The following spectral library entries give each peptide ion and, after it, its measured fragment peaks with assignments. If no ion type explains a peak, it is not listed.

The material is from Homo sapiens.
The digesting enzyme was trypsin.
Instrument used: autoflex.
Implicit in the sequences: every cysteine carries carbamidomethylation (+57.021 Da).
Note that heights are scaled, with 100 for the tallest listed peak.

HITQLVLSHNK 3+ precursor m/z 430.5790
251.149  32.96 <b(2)>
320.169  18.63 <LSH-H2O internal>
338.183  23.65 <LSH internal>
381.185  32.67 <y(3)-NH3>
398.215  73.49 <y(3)>
480.253  67.33 <b(4)>
485.243  86.23 <y(4)>
515.300  55.32 <b(9)^2>
565.343  67.19 <a(5)>
576.310  19.63 <b(5)-NH3>
593.337  78.96 <b(5)>
598.329  100.00 <y(5)>
679.391  18.05 <y(6)-H2O>
810.489  18.63 <y(7)>
ID confidence: 99%

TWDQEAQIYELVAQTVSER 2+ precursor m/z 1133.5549
304.165  6.41 <y(2)>
391.188  14.67 <y(3)>
490.259  6.77 <y(4)>
591.312  21.02 <y(5)>
719.366  6.62 <y(6)>
731.297  8.33 <b(6)>
759.396  9.54 <y(13)-H2O^2>
772.385  8.83 <y(7)-H2O>
790.401  100.00 <y(7)>
841.350  7.26 <b(7)-H2O>
859.352  12.11 <b(7)>
889.467  26.36 <y(8)>
972.433  14.96 <b(8)>
1118.472  7.19 <b(9)-NH3>
1294.680  6.20 <y(11)>
1377.646  9.33 <b(11)>
ID confidence: 99%